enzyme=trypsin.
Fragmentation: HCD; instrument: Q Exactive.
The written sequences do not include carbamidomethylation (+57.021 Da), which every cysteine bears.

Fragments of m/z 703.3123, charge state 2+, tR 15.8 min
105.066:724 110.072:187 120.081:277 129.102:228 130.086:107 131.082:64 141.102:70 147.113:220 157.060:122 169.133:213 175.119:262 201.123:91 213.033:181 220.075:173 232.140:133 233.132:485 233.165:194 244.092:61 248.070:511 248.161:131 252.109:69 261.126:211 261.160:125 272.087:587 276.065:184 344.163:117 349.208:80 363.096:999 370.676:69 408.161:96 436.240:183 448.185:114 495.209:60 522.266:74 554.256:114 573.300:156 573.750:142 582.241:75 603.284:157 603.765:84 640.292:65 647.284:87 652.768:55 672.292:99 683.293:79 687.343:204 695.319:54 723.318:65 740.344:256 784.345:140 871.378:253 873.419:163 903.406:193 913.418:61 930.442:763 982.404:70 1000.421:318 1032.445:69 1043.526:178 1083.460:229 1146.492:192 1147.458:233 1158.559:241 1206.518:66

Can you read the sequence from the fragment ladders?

Precursor record: m/z 703.3123 | charge 2+ | neutral mass 1404.610 Da.

y series read C-terminus first; origin at water plus a proton (19.018):
y1 147.113: +128.095 = K
y2 248.161: +101.048 = T
y3 349.208: +101.047 = T
y4 436.240: +87.032 = S
y5 573.300: +137.060 = H
y6 687.343: +114.043 = N
y7 873.419: +186.076 = W
y8 930.442: +57.023 = G
y9 1043.526: +113.084 = L/I
y10 1158.559: +115.033 = D
Taking the last y ion from MH+ leaves 247.06 = possibly C(+57.02) + S

The b series is read from the N-terminus and starts from a proton (1.007):
b2 248.070: +247.063 = possibly C(+57.02) + S
b3 363.096: +115.026 = D

Putting the steps together: [247.063 Da]DLGWNHSTTK. This is not a full sequence. Read L as L or I.

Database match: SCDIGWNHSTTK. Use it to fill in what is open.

SC(cam) weighs 247.063, for the gap of 247.063.
The peptide's calculated mass is 1404.609 Da.

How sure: high
Marked peaks:
* 147.113 = y_1
* 248.161 = y_2
* 349.208 = y_3
* 436.240 = y_4
* 573.300 = y_5
* 687.343 = y_6
* 873.419 = y_7
* 930.442 = y_8
* 1043.526 = y_9
* 522.266 = y_9++
* 1158.559 = y_10
* 248.070 = b_2
* 363.096 = b_3
* 129.102 = y_1-H2O
* 130.086 = y_1-NH3
* 913.418 = y_8-NH3
* 220.075 = a_2
* 495.209 = internal GWNH
* 110.072 = imm. H